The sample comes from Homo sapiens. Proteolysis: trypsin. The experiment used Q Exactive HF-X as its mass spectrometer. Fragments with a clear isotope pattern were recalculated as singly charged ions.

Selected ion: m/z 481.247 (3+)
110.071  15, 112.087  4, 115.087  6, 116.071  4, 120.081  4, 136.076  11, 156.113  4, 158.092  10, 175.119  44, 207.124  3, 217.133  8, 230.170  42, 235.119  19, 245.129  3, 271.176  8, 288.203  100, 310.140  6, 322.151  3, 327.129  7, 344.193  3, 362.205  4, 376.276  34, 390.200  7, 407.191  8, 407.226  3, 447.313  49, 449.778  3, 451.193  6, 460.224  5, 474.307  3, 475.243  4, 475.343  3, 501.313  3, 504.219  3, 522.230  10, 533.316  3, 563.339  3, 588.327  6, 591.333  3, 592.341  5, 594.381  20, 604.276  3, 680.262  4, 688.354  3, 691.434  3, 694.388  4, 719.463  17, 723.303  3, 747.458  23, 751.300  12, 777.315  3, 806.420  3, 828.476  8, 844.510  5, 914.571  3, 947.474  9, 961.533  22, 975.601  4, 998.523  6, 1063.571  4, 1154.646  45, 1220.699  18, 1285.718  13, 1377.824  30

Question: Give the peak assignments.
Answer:
m/z 110.071: imm. H
m/z 120.081: imm. F
m/z 230.170: tag ion
m/z 322.151: int. PHS
m/z 327.129: b4
m/z 376.276: y1
m/z 447.313: y2
m/z 451.193: int. PHSE
m/z 475.243: p-H2O³⁺
m/z 522.230: int. PHSEA
m/z 594.381: y3
m/z 680.262: b7
m/z 691.434: y4
m/z 723.303: a8
m/z 751.300: b8

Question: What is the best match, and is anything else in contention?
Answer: {"GGDPHSEAPFAK(+229.16)": 0.99}